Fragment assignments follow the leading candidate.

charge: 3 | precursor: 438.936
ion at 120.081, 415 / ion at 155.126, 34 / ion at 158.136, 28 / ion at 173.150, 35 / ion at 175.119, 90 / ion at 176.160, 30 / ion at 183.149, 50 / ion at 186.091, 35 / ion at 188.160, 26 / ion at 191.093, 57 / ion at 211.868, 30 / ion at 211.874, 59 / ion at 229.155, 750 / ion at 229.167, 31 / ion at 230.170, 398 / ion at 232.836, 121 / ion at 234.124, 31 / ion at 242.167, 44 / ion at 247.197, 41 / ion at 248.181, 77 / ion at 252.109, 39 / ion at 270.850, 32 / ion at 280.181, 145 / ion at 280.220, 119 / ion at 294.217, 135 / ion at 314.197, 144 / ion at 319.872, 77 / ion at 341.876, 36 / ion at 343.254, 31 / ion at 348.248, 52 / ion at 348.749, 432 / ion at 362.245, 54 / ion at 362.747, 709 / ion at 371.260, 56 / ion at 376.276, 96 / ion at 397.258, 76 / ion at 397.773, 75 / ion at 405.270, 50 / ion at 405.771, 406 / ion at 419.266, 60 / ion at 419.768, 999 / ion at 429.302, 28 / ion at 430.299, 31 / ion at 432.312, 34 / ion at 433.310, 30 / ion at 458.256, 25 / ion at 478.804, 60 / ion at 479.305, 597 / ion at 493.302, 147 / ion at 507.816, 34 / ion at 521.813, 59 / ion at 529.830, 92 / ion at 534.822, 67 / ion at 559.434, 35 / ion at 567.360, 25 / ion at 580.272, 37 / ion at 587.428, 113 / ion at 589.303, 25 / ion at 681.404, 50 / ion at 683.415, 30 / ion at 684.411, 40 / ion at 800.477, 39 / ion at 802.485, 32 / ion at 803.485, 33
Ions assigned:
  120.08 imm(F)
  229.16 y2
  230.17 tag ion
  252.11 int. HN
  294.22 b1^2
  362.75 b2^2
  419.77 b3^2
  493.30 b4^2
  534.82 b5-H2O^2
  559.43 a1
  587.43 b1
Call: [+229.1629]-K[+229.1629]HNFTPL
Confidence: likely, 80%
Neutral mass: 1313.786 Da

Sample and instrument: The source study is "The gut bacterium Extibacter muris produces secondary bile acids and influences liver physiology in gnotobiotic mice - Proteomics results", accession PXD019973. The sample is from Mus musculus. Sample details: material: liver. The digestion used trypsin. These spectra were measured on Q Exactive HF.